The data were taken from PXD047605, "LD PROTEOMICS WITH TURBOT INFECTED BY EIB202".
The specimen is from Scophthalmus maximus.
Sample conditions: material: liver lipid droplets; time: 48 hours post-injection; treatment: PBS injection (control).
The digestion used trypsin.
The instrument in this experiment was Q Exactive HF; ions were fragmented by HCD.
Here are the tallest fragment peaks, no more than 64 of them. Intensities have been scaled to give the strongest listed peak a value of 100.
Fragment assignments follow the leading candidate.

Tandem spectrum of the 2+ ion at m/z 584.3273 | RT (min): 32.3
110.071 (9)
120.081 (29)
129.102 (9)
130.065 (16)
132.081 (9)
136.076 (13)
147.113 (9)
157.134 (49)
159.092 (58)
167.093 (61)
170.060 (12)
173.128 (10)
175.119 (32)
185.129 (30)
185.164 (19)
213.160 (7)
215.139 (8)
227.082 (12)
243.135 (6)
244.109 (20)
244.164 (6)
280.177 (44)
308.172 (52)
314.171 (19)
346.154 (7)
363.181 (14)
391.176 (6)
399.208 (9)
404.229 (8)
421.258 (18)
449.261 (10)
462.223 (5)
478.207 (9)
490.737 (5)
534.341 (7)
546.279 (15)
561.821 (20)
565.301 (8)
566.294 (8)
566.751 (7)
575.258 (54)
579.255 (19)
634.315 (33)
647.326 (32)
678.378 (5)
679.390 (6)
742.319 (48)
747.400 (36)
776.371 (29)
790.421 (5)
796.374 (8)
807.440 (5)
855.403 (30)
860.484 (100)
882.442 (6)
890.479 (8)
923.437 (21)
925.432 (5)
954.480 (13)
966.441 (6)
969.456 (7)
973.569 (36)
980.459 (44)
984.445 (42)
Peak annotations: y1 = 175.119, y6 = 634.315, y7 = 747.400, y8 = 860.484, y9 = 973.569, b2 = 308.172, b3 = 421.258, b4 = 534.341, a1 = 167.093, a2 = 280.177, imm H = 110.071
Ranked matches:
- H(cam)LLIGVTSDR	tentative
- (cam)-HLLIGVTSDR	speculative
Neutral mass: 1166.640 Da